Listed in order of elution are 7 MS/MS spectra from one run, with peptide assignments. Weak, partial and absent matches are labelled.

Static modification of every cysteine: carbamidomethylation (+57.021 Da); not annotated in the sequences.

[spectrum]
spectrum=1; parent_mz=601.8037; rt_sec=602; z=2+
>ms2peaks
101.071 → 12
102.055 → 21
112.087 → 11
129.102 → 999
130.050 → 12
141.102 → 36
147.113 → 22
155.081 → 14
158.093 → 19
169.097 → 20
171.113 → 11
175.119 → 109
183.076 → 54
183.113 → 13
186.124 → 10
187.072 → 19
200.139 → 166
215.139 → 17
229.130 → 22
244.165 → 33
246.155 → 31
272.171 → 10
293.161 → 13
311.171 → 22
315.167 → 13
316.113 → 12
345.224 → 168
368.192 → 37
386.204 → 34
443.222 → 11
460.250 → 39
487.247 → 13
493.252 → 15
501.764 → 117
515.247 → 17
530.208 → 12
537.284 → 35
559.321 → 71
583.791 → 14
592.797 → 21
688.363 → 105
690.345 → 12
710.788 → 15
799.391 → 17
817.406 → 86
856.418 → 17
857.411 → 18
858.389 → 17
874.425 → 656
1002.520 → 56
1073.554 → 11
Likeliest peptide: [+42.0106]-SAKGEEVDVAR, 99%
Mods: acetylation on the N-terminus; Monoisotopic mass: 1201.5939 Da; Protein match: N(G),N(G)-dimethylarginine dimethylaminohydrolase 1 (DDAH1, O94760)
Labelled peaks: 175.119 -> y1 | 246.155 -> y2 | 345.224 -> y3 | 460.250 -> y4 | 559.321 -> y5 | 688.363 -> y6 | 817.406 -> y7 | 874.425 -> y8 | 1002.520 -> y9 | 501.764 -> y9^2 | 1073.554 -> y10 | 537.284 -> y10^2 | 130.050 -> b1 | 386.204 -> b4 | 515.247 -> b5 | 858.389 -> b8 | 158.093 -> y1-NH3 | 229.130 -> y2-NH3 | 443.222 -> y4-NH3 | 799.391 -> y7-H2O | 856.418 -> y8-H2O | 493.252 -> y9-NH3^2 | 183.076 -> b2-H2O | 311.171 -> b3-H2O | 368.192 -> b4-H2O | 102.055 -> a1 | 592.797 -> p-H2O^2 | 171.113 -> VA internal | 186.124 -> KG internal | 187.072 -> GE internal | 200.139 -> AK internal | 315.167 -> KGE internal | 316.113 -> GEE internal | 112.087 -> imm R-NH3

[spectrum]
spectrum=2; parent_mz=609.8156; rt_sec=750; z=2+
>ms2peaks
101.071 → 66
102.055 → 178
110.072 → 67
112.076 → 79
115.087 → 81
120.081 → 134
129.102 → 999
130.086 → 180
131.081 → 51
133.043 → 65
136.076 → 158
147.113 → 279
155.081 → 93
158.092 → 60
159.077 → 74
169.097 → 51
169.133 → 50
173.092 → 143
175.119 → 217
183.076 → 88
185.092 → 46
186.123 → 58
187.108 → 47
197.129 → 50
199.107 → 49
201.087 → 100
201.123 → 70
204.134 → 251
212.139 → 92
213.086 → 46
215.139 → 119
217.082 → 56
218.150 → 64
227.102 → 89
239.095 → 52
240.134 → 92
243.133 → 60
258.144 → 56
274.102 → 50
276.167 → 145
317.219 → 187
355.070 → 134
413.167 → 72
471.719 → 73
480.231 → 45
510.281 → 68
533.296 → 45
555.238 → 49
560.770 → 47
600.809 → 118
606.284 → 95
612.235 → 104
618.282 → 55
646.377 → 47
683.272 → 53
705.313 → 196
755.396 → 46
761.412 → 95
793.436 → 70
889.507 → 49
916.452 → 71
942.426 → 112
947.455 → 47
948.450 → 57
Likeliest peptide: EAEKN[+0.9840]LTDLGK, 99%
Mods: deamidation on N5; Monoisotopic mass: 1217.6139 Da; Protein match: Synaptosomal-associated protein 25 (SNAP25, P60880)
Labelled peaks: 147.113 -> y1 | 204.134 -> y2 | 317.219 -> y3 | 533.296 -> y5 | 646.377 -> y6 | 761.412 -> y7 | 889.507 -> y8 | 201.087 -> b2 | 129.102 -> y1-H2O | 130.086 -> y1-NH3 | 186.123 -> y2-H2O | 187.108 -> y2-NH3 | 258.144 -> y5-H2O^2 | 183.076 -> b2-H2O | 555.238 -> b5-H2O | 102.055 -> a1 | 173.092 -> a2 | 600.809 -> p-H2O^2

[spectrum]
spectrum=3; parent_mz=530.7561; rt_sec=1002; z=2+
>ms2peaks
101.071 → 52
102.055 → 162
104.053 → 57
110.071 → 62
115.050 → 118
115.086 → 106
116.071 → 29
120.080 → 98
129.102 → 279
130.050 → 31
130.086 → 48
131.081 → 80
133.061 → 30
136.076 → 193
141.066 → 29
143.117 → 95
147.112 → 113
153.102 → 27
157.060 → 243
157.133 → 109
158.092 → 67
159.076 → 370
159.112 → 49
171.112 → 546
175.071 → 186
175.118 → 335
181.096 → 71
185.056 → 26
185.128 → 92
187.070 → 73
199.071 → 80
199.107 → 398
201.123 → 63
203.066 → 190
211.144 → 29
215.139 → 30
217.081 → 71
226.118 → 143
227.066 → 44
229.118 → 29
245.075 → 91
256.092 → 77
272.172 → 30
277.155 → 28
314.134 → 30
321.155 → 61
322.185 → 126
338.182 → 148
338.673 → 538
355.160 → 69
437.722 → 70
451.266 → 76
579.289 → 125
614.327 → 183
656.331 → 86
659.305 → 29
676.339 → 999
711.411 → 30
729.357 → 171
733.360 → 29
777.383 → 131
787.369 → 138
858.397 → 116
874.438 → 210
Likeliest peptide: N[+0.9840]APTPQEFR, 99%
Mods: deamidation on N1; Monoisotopic mass: 1059.4985 Da; Protein match: Neural cell adhesion molecule 1 (NCAM1, P13591)
Labelled peaks: 175.118 -> y1 | 322.185 -> y2 | 579.289 -> y4 | 676.339 -> y5 | 338.673 -> y5^2 | 777.383 -> y6 | 874.438 -> y7 | 437.722 -> y7^2 | 187.070 -> b2 | 158.092 -> y1-NH3 | 159.076 -> a2 | 355.160 -> PQE internal | 101.071 -> imm Q | 102.055 -> imm E | 120.080 -> imm F

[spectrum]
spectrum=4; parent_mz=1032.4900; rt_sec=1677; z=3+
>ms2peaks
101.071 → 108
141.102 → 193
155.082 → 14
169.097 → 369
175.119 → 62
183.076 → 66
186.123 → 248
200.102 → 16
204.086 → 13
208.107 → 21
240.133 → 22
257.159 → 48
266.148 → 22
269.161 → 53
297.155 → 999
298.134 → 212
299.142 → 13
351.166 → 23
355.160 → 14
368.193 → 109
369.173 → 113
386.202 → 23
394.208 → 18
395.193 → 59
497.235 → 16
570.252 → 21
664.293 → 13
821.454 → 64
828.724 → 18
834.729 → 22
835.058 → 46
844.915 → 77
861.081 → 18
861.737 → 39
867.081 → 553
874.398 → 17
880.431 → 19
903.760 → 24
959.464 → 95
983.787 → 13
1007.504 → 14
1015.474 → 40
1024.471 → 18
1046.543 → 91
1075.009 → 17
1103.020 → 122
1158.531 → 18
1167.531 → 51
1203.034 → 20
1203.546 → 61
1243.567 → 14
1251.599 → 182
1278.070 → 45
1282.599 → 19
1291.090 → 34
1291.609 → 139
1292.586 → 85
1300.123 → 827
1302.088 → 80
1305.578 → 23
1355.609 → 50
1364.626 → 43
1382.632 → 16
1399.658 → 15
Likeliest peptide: [+42.0106]-SAPAQPPAEGTEGTAPGGGPPGPPPNMTSNRR, 90%
Mods: acetylation on the N-terminus; Monoisotopic mass: 3094.4527 Da; Protein match: Vesicle-associated membrane protein 1 (VAMP1, P23763)
Labelled peaks: 175.119 -> y1 | 844.915 -> y17^2 | 880.431 -> y18^2 | 959.464 -> y20^2 | 1103.020 -> y23^2 | 1167.531 -> y24^2 | 1251.599 -> y26^2 | 1300.123 -> y27^2 | 1399.658 -> y29^2 | 298.134 -> b3 | 369.173 -> b4 | 497.235 -> b5 | 1015.474 -> y21-NH3^2 | 1158.531 -> y24-H2O^2 | 1291.090 -> y27-H2O^2 | 1291.609 -> y27-NH3^2 | 1355.609 -> y28-NH3^2 | 183.076 -> b2-H2O | 351.166 -> b4-H2O | 874.398 -> b9-NH3 | 240.133 -> APA internal | 266.148 -> PPA internal | 297.155 -> PAQ internal | 355.160 -> PAEG internal | 368.193 -> APAQ internal | 394.208 -> PAQP internal | 395.193 -> PPAE internal | 101.071 -> imm Q

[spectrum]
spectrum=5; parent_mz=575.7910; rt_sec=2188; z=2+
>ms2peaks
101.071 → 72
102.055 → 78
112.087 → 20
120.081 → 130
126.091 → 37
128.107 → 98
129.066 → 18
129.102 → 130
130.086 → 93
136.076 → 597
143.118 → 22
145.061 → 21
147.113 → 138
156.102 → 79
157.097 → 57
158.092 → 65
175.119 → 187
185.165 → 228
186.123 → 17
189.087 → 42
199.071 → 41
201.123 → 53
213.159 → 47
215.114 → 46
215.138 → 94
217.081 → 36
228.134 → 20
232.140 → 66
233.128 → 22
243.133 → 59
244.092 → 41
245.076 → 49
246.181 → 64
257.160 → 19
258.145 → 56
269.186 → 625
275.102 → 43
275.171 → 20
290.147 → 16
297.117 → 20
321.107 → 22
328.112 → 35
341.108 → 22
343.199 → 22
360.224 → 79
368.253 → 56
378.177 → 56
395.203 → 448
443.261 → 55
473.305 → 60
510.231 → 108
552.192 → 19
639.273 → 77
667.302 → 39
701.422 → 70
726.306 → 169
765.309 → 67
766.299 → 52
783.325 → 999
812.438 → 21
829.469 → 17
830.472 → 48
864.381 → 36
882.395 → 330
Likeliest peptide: [+42.0106]-LLVGSEDYGR, 99%
Mods: acetylation on the N-terminus; Monoisotopic mass: 1149.5666 Da; Protein match: Spectrin alpha chain, non-erythrocytic 1 (SPTAN1, Q13813)
Labelled peaks: 175.119 -> y1 | 232.140 -> y2 | 395.203 -> y3 | 510.231 -> y4 | 639.273 -> y5 | 726.306 -> y6 | 783.325 -> y7 | 882.395 -> y8 | 156.102 -> b1 | 269.186 -> b2 | 368.253 -> b3 | 158.092 -> y1-NH3 | 215.114 -> y2-NH3 | 378.177 -> y3-NH3 | 765.309 -> y7-H2O | 766.299 -> y7-NH3 | 864.381 -> y8-H2O | 128.107 -> a1 | 129.102 -> VG-CO internal | 145.061 -> GS internal | 157.097 -> VG internal | 185.165 -> LV-CO internal | 189.087 -> SE-CO internal | 199.071 -> SE-H2O internal | 213.159 -> LV internal | 217.081 -> SE internal | 245.076 -> ED internal | 102.055 -> imm E | 112.087 -> imm R-NH3 | 136.076 -> imm Y

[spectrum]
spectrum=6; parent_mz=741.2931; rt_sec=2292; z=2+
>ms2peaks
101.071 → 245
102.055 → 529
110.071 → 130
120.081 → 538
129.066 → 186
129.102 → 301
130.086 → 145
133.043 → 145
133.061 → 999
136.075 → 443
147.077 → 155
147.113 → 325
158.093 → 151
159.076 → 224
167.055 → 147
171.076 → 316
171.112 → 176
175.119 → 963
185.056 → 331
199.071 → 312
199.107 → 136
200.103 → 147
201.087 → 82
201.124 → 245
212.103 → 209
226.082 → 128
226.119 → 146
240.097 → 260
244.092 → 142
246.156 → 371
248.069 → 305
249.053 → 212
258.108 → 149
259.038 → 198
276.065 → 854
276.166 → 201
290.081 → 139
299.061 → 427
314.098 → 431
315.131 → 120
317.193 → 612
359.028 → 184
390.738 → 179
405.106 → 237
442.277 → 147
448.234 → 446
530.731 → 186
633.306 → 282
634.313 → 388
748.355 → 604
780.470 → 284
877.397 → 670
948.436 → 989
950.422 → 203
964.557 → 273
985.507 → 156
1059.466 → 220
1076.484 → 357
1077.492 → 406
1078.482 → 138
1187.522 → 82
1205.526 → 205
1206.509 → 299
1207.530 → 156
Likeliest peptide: DCEQ[+0.9840]AENWMAAR, 80%; alternatively DCEQAENWMAAR isolated at M+1, 20%
Protein match: Spectrin alpha chain, non-erythrocytic 1 (SPTAN1, Q13813)
Labelled peaks under the best match: 175.119 -> y1 | 246.156 -> y2 | 317.193 -> y3 | 448.234 -> y4 | 634.313 -> y5 | 748.355 -> y6 | 877.397 -> y7 | 948.436 -> y8 | 1206.509 -> y10 | 276.065 -> b2 | 405.106 -> b3 | 158.093 -> y1-NH3 | 1059.466 -> y9-H2O | 530.731 -> y9-NH3^2 | 248.069 -> a2 | 315.131 -> AEN internal | 102.055 -> imm E | 133.043 -> imm C(cam)

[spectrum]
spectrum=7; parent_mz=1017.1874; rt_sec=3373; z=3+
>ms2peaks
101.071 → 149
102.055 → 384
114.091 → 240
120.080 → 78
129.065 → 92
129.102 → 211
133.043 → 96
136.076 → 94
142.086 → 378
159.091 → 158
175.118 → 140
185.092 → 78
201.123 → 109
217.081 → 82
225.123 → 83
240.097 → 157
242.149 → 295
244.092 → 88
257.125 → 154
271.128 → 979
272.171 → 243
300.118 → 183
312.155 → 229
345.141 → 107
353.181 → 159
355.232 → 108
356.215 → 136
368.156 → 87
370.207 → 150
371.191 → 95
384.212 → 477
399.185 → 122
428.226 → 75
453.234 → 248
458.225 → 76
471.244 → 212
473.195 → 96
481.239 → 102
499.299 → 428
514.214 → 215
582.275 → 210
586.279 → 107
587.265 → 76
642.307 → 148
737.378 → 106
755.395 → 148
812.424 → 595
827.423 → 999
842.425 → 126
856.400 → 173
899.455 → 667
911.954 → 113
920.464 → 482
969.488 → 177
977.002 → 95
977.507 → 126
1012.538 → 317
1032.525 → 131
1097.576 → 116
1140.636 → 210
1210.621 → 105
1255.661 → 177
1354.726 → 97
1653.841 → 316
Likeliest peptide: [+42.0106]-VELSEQQLQLWPSDVDKLSPTDNLPR, 99%
Mods: acetylation on the N-terminus; Monoisotopic mass: 3048.5404 Da; Protein match: 2',3'-cyclic-nucleotide 3'-phosphodiesterase (CNP, P09543)
Labelled peaks: 175.118 -> y1 | 272.171 -> y2 | 499.299 -> y4 | 812.424 -> y7 | 899.455 -> y8 | 1012.538 -> y9 | 1140.636 -> y10 | 1255.661 -> y11 | 1354.726 -> y12 | 1653.841 -> y15 | 827.423 -> y15^2 | 920.464 -> y16^2 | 977.002 -> y17^2 | 1097.576 -> y19^2 | 142.086 -> b1 | 271.128 -> b2 | 384.212 -> b3 | 471.244 -> b4 | 856.400 -> b7 | 969.488 -> b8 | 1210.621 -> b10 | 911.954 -> y16-NH3^2 | 1032.525 -> y18-NH3^2 | 453.234 -> b4-H2O | 582.275 -> b5-H2O | 114.091 -> a1 | 356.215 -> a3 | 185.092 -> PS internal | 201.123 -> LS internal | 217.081 -> SE internal | 242.149 -> QL internal | 257.125 -> QQ internal | 300.118 -> PSD internal | 345.141 -> SEQ internal | 355.232 -> LQL internal | 370.207 -> QQL internal | 399.185 -> PSDV internal | 428.226 -> QLW internal | 458.225 -> LSEQ internal | 473.195 -> SEQQ internal | 514.214 -> PSDVD internal | 642.307 -> PSDVDK internal | 101.071 -> imm Q | 102.055 -> imm E | 159.091 -> imm W | 977.507 -> y17^2 isotope

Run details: Biological source: Homo sapiens. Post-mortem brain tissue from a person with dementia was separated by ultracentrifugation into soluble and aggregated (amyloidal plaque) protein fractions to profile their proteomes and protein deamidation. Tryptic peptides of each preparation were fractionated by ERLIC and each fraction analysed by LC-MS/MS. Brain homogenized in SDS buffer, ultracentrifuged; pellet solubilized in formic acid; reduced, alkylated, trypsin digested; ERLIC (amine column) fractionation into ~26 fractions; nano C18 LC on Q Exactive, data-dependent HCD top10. Sample details: run type: fraction series; material: post-mortem brain tissue; clinical group: dementia; fraction: ERLIC fraction 11. enzyme=trypsin. Acquired with HCD fragmentation.